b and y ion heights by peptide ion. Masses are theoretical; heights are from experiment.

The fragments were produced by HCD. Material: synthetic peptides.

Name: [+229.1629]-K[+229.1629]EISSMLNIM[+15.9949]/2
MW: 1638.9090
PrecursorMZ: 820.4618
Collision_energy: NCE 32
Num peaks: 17
166.053 8 y1
279.137 8 y2
393.180 2 y3
502.313 5 b5^2
567.833 21 b6^2
587.428 2 b1
624.375 31 b7^2
681.397 100 b8^2
716.471 3 b2
737.939 27 b9^2
829.555 3 b3
916.587 2 b4
1003.619 4 b5
1134.659 8 b6
1247.743 8 b7
1361.786 12 b8
1474.870 1 b9

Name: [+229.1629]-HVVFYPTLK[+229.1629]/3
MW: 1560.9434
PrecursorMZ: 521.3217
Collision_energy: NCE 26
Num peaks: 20
233.652 2 b2^2
245.184 1 y2^2
283.187 17 b3^2
344.234 97 y4^2
356.721 48 b4^2
367.229 7 b1
376.276 24 y1
425.765 15 y5^2
438.252 11 b5^2
466.298 15 b2
486.779 2 b6^2
489.360 30 y2
537.303 2 b7^2
565.366 42 b3
590.407 29 y3
687.460 100 y4
712.434 78 b4
850.524 5 y5
875.498 53 b5
997.592 2 y6

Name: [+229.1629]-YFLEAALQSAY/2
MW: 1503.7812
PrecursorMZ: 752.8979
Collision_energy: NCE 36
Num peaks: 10
182.081 11 y1
253.118 3 y2
393.234 7 b1
540.302 13 b2
653.386 16 b3
782.429 56 b4
853.466 69 b5
924.503 100 b6
1037.587 20 b7
1165.646 2 b8

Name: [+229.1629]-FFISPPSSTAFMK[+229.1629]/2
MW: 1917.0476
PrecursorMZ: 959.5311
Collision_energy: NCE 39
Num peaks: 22
376.276 38 y1
377.239 82 b1
507.316 25 y2
524.307 100 b2
549.297 2 y8^2
597.823 15 y9^2
637.391 46 b3
654.385 20 y3
724.423 42 b4
725.422 22 y4
821.476 1 b5
826.469 6 y5
913.501 5 y6
1000.534 5 y7
1005.561 1 b7
1097.586 12 y8
1193.640 2 b9
1194.639 30 y9
1264.677 2 b10
1281.671 10 y10
1394.755 2 y11
1541.823 1 y12

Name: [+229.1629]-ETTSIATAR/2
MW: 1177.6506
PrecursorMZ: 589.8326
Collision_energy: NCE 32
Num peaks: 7
175.119 100 y1
359.213 33 b1
648.340 67 b4
761.424 67 b5
820.452 67 y8
832.461 67 b6
933.509 33 b7

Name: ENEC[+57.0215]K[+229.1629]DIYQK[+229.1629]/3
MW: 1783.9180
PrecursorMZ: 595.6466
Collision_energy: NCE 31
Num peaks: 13
244.093 6 b2
252.671 2 y2^2
334.202 7 y3^2
376.276 46 y1
503.229 7 b6^2
504.334 55 y2
626.887 11 y6^2
667.398 100 y3
706.902 18 y7^2
771.424 10 y8^2
895.509 9 y5
1005.451 10 b6
1118.535 3 b7

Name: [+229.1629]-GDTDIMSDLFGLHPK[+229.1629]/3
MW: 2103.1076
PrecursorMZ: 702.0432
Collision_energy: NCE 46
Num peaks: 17
237.168 2 y2^2
287.192 2 b1
305.697 2 y3^2
376.276 33 y1
402.219 14 b2
473.328 100 y2
503.266 4 b3
610.387 3 y3
618.293 97 b4
731.377 42 b5
780.493 2 y5
862.418 8 b6
949.450 2 b7
1064.477 38 b8
1177.561 4 b9
1324.629 1 b10
1381.651 1 b11

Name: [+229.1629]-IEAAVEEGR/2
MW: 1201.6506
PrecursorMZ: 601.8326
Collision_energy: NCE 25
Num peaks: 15
175.119 11 y1
232.140 100 y2
343.254 27 b1
361.183 49 y3
472.297 20 b2
543.334 4 b3
589.294 7 y5
614.371 14 b4
660.331 7 y6
713.440 20 b5
731.368 20 y7
842.482 48 b6
860.411 30 y8
971.525 69 b7
1028.546 7 b8